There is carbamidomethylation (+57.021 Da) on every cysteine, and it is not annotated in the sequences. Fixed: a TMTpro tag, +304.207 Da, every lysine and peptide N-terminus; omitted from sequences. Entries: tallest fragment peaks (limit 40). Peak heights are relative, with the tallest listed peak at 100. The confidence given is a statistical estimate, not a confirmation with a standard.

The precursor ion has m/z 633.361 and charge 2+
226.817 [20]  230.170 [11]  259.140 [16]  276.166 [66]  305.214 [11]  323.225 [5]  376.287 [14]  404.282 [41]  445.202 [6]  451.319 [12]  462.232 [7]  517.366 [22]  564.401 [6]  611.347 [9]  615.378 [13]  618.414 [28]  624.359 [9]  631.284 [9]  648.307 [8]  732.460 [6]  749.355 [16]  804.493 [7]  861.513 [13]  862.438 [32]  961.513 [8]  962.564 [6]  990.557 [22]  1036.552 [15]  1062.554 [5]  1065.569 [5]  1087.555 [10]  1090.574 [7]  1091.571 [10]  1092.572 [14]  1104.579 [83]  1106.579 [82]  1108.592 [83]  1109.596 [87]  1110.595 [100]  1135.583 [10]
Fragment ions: y2+ 276.166; y4+ 462.232; y5+ 648.307; y6+ 749.355; y7+ 862.438; b1+ 404.282; b2+ 517.366; b3+ 618.414; b4+ 804.493; b5+ 861.513; b6+ 990.557; y2-NH3+ 259.140; y4-NH3+ 445.202; y5-NH3+ 631.284; a1+ 376.287; a6+ 962.564; prec-H2O++ 624.359; tag ion 305.214
ID: VITWGETR (0.99)
Modified residues: only the fixed ones; Calculated mass: 1264.7100 Da; Intensity explained: 36%; From protein: Pyruvate carboxylase (Bd3861, Q6MGR3); Taxon: Bdellovibrio bacteriovorus; Observed mass: 1264.707 Da

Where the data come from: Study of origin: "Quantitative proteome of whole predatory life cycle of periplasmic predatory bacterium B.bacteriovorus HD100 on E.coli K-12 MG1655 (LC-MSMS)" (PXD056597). The sample derives from Bdellovibrio bacteriovorus HD100. Conditions of this sample: strain: HD100 and K-12 MG1655; material: cell pellet; genotype: wild type; medium: Ca/HEPES buffer. Protein cleavage by trypsin. The instrument in this experiment was Orbitrap Fusion Lumos.